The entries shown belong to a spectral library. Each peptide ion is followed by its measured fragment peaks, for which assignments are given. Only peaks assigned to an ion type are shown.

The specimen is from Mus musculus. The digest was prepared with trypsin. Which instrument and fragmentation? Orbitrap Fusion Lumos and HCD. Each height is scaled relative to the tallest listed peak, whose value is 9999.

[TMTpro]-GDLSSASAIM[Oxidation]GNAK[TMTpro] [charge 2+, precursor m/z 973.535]
m_z 993.521 | ab 5134 | id b8
m_z 975.512 | ab 3460 | id b8-H2O
m_z 922.485 | ab 4540 | id b7
m_z 889.545 | ab 3960 | id y6-CH4SO
m_z 835.448 | ab 4772 | id b6
m_z 776.461 | ab 5072 | id y5-CH4SO
m_z 764.412 | ab 3382 | id b5
m_z 693.420 | ab 6705 | id y4
m_z 677.382 | ab 3128 | id b4
m_z 636.399 | ab 3359 | id y3
m_z 590.346 | ab 5020 | id b3
m_z 522.356 | ab 2886 | id y2
m_z 477.264 | ab 9999 | id b2
m_z 451.321 | ab 8169 | id y1
m_z 362.236 | ab 2512 | id b1
m_z 305.214 | ab 6004 | id whole tag
Conf.: almost certain, 99%

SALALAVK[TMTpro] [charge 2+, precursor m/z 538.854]
m_z 805.547 | ab 1378 | id y5
m_z 734.510 | ab 3252 | id y4
m_z 621.426 | ab 9145 | id y3
m_z 550.388 | ab 8471 | id y2
m_z 509.308 | ab 548 | id b6-H2O
m_z 456.282 | ab 901 | id b5
m_z 451.320 | ab 9999 | id y1
m_z 438.271 | ab 892 | id b5-H2O
m_z 428.287 | ab 549 | id a5
m_z 343.198 | ab 4226 | id b4
m_z 325.187 | ab 2507 | id b4-H2O
m_z 315.202 | ab 886 | id a4
m_z 305.215 | ab 749 | id whole tag
m_z 298.212 | ab 495 | id int LAL
m_z 272.160 | ab 6899 | id b3
m_z 256.166 | ab 1214 | id int ALA
m_z 254.150 | ab 1239 | id b3-H2O
m_z 185.128 | ab 2108 | id int AL
m_z 159.076 | ab 1650 | id b2
m_z 157.134 | ab 1137 | id int AL-CO
Conf.: almost certain, 99%

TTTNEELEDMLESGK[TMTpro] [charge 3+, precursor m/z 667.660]
m_z 1033.434 | ab 3073 | id b9
m_z 837.502 | ab 846 | id y5
m_z 789.363 | ab 906 | id b7
m_z 724.418 | ab 5019 | id y4
m_z 706.407 | ab 1960 | id y4-H2O
m_z 676.279 | ab 918 | id b6
m_z 595.374 | ab 9999 | id y3
m_z 547.237 | ab 852 | id b5
m_z 508.342 | ab 8105 | id y2
m_z 451.321 | ab 8129 | id y1
m_z 305.215 | ab 2042 | id whole tag
m_z 254.675 | ab 1182 | id y2++
m_z 175.108 | ab 817 | id a2
m_z 104.053 | ab 1910 | id immonium M
m_z 102.055 | ab 1282 | id immonium E
Conf.: almost certain, 99%

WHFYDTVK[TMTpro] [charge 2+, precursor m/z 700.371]
m_z 1076.596 | ab 3593 | id y6
m_z 929.527 | ab 3266 | id y5
m_z 766.464 | ab 1986 | id y4
m_z 691.859 | ab 842 | id precursor-NH3++
m_z 651.437 | ab 2427 | id y3
m_z 607.332 | ab 787 | id y7++
m_z 550.389 | ab 1506 | id y2
m_z 471.214 | ab 3701 | id b3
m_z 451.320 | ab 4572 | id y1
m_z 324.146 | ab 9999 | id b2
m_z 305.215 | ab 751 | id whole tag
m_z 296.151 | ab 1055 | id a2
m_z 285.135 | ab 1365 | id int HF
m_z 257.140 | ab 956 | id int HF-CO
m_z 159.092 | ab 1312 | id immonium W
m_z 110.071 | ab 1251 | id immonium H
Conf.: almost certain, 99%

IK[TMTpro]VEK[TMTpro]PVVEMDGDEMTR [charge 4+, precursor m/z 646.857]
m_z 1378.601 | ab 2445 | id y12
m_z 1281.547 | ab 1351 | id y11
m_z 1182.478 | ab 5825 | id y10
m_z 1083.410 | ab 8832 | id y9
m_z 1065.399 | ab 2107 | id y9-H2O
m_z 954.367 | ab 7919 | id y8
m_z 823.327 | ab 9023 | id y7
m_z 774.507 | ab 1643 | id b4
m_z 708.300 | ab 9999 | id y6
m_z 701.969 | ab 1721 | id b7++
m_z 651.278 | ab 1237 | id y5
m_z 603.908 | ab 9765 | id b5++
m_z 562.353 | ab 3462 | id int EK[TMTpro]
m_z 546.396 | ab 2333 | id b2
m_z 544.350 | ab 1662 | id b9+++
m_z 536.251 | ab 5395 | id y4
m_z 468.315 | ab 2505 | id b7+++
m_z 435.292 | ab 1682 | id b6+++
m_z 407.207 | ab 1637 | id y3
m_z 402.941 | ab 2066 | id b5+++
m_z 314.230 | ab 1548 | id b3-H2O++
m_z 305.215 | ab 4411 | id whole tag
m_z 296.197 | ab 1232 | id int PVV
m_z 197.129 | ab 4419 | id int PV
m_z 175.119 | ab 1562 | id y1
m_z 169.134 | ab 5161 | id int PV-CO
Conf.: almost certain, 99%

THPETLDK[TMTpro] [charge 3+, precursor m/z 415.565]
m_z 566.347 | ab 7245 | id y2
m_z 566.260 | ab 2285 | id b5
m_z 548.336 | ab 584 | id y2-H2O
m_z 548.247 | ab 3064 | id b5-H2O
m_z 538.262 | ab 498 | id a5
m_z 465.210 | ab 1947 | id b4
m_z 451.320 | ab 7875 | id y1
m_z 437.215 | ab 373 | id a4
m_z 336.167 | ab 485 | id b3
m_z 328.151 | ab 3791 | id int PET
m_z 310.140 | ab 4362 | id int PET-H2O
m_z 305.215 | ab 2890 | id whole tag
m_z 239.114 | ab 9999 | id b2
m_z 235.119 | ab 446 | id int HP
m_z 227.103 | ab 2300 | id int PE
m_z 226.164 | ab 357 | id y1++
m_z 221.104 | ab 463 | id b2-H2O
m_z 211.119 | ab 773 | id a2
m_z 199.108 | ab 765 | id int PE-CO
m_z 110.071 | ab 743 | id immonium H
Conf.: almost certain, 99%